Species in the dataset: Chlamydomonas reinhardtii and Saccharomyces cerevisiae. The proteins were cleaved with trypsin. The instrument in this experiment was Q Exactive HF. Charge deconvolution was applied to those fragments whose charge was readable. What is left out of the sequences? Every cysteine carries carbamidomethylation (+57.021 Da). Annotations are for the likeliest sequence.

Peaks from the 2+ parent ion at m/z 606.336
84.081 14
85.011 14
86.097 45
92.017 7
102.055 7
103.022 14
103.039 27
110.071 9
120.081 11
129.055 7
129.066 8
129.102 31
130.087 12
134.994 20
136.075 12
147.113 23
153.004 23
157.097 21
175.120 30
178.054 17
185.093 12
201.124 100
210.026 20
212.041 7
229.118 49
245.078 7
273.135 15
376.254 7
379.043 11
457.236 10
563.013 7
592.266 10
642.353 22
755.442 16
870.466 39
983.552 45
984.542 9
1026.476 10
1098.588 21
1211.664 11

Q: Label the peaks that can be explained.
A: {"y1 +K": 147.113, "y3 +TK": 376.254, "y5 +HE": 642.353, "y6 +I": 755.442, "y7 +D": 870.466, "y8 +I": 983.552, "b2 +DI": 229.118, "y1-H2O": 129.102, "y1-NH3": 130.087, "a2": 201.124, "precursor": 1211.664, "imm. K-NH3": 84.081, "imm. L/I": 86.097, "imm. E": 102.055, "imm. H": 110.071}

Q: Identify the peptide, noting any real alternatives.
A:
* DIIDIHETKK, very strong

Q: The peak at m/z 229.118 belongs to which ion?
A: m/z 229.118 is assigned as b2, that is, the first 2 residues (DI), charge 1+.